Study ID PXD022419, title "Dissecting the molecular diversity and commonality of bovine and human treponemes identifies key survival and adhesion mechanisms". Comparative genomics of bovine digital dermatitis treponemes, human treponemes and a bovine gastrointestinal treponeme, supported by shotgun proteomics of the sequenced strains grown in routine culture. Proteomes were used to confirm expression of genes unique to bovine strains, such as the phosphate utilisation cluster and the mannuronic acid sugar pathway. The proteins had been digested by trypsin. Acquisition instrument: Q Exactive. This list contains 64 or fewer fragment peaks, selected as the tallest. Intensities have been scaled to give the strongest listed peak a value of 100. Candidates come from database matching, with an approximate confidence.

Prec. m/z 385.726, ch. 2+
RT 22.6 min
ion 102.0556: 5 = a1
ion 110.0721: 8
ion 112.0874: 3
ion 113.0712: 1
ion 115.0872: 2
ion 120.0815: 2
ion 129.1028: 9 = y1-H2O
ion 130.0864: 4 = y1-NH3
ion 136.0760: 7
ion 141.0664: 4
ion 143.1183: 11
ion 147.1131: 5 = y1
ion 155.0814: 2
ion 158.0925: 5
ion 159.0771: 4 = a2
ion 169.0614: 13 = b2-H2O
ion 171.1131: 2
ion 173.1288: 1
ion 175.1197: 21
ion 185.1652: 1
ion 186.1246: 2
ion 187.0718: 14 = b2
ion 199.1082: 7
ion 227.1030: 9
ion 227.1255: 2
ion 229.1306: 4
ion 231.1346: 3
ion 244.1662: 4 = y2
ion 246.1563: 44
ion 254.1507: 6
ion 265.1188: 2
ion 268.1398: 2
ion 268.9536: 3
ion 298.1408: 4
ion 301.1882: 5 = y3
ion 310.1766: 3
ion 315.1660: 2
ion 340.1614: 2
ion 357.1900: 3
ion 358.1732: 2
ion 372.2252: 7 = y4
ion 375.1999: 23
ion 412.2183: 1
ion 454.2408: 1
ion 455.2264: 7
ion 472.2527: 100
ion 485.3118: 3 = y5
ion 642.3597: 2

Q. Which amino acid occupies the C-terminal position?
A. The residue is lysine (K).

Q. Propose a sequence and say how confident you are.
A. EGVIAGPK (confident, 99%)